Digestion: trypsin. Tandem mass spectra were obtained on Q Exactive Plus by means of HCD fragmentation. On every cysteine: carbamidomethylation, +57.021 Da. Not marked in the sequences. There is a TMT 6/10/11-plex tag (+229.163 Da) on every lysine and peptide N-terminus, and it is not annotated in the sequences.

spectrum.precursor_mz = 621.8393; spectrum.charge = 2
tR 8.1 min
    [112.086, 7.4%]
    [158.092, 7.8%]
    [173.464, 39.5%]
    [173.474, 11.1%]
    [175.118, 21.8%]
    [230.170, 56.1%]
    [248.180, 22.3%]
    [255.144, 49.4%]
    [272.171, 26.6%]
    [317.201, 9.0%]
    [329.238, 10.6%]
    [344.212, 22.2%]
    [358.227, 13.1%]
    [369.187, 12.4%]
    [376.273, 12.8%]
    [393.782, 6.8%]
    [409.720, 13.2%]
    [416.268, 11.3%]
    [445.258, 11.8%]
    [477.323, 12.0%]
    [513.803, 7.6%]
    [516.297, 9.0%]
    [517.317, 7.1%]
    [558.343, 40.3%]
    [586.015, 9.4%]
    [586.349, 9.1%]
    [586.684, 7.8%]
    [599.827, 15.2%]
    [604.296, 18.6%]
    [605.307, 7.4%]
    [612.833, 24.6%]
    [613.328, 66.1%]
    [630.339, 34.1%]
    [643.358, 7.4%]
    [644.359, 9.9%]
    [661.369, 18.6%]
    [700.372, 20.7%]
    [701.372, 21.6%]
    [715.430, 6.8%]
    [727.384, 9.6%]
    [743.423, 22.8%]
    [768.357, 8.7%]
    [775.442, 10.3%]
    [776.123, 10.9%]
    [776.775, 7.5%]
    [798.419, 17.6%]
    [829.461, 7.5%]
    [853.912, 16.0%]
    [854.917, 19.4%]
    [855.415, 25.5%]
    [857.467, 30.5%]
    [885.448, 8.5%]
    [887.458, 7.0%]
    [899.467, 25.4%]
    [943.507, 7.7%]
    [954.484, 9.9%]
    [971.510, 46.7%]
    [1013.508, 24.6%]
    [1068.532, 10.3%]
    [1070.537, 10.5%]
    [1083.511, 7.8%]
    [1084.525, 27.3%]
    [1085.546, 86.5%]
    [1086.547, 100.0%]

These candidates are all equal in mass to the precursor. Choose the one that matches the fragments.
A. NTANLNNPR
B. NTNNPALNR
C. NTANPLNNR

NTANLNNPR, choice A.

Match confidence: high
Fragment matches: y1 = 175.118 | y2 = 272.171 | y6 = 727.384 | y7 = 798.419 | y8 = 899.467 | b1 = 344.212 | b2 = 445.258 | b3 = 516.297 | b4 = 630.339 | b5 = 743.423 | b6 = 857.467 | b7 = 971.510 | y1-NH3 = 158.092 | y2-NH3 = 255.144 | y3-NH3 = 369.187 | b7-NH3 = 954.484 | a5 = 715.430 | a7 = 943.507 | precursor-H2O²⁺ = 612.833 | precursor-NH3²⁺ = 613.328 | imm. R-NH3 = 112.086 | tag ion = 230.170